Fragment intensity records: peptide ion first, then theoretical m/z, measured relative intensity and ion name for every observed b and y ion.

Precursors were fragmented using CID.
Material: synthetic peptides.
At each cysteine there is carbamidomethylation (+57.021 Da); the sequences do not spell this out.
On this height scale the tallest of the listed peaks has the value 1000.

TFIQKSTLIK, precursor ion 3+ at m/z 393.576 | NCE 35
147.113 32 <y1>
187.144 11 <y3++>
237.668 13 <y4++>
249.123 218 <b2>
260.197 20 <y2>
281.184 13 <y5++>
309.684 16 <b5++>
345.231 188 <y6++>
353.200 32 <b6++>
362.207 73 <b3>
373.281 51 <y3>
403.724 12 <b7++>
409.261 59 <y7++>
460.266 48 <b8++>
465.803 1000 <y8++>
474.329 45 <y4>
490.266 17 <b4>
516.808 60 <b9++>
539.337 232 <y9++>
561.361 89 <y5>
618.361 6 <b5>
689.456 37 <y6>
705.393 2 <b6>
806.441 1 <b7>
817.514 3 <y7>
919.525 5 <b8>

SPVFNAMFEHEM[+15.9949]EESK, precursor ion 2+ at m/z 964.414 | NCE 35
284.160 29 <b3>
363.187 42 <y3>
431.229 76 <b4>
492.230 82 <y4>
517.708 77 <y8++>
545.272 121 <b5>
591.243 47 <y9++>
616.309 217 <b6>
639.265 106 <y5>
645.285 55 <b11++>
656.763 41 <y10++>
692.281 16 <y11++>
718.802 16 <b12++>
747.349 59 <b7>
749.303 118 <y12++>
768.308 96 <y6>
783.324 68 <b13++>
822.837 677 <y13++>
872.371 1000 <y14++>
894.418 81 <b8>
905.367 647 <y7>
920.898 237 <y15++>
1023.460 150 <b9>
1034.410 222 <y8>
1160.519 321 <b10>
1181.478 637 <y9>
1289.562 163 <b11>
1312.518 293 <y10>
1383.556 243 <y11>
1436.597 15 <b12>
1497.599 184 <y12>
1694.682 239 <b14>
1743.735 75 <y14>

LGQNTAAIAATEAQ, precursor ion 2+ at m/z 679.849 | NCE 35
218.114 27 <y2>
299.171 3 <b3>
347.156 24 <y3>
413.214 9 <b4>
448.204 169 <y4>
514.262 18 <b5>
519.241 234 <y5>
585.299 90 <b6>
590.278 1000 <y6>
656.336 104 <b7>
703.362 143 <y7>
769.420 828 <b8>
774.399 152 <y8>
840.457 286 <b9>
845.436 37 <y9>
911.495 243 <b10>
946.484 15 <y10>
1012.542 66 <b11>
1060.527 5 <y11>
1141.585 48 <b12>
1212.622 104 <b13>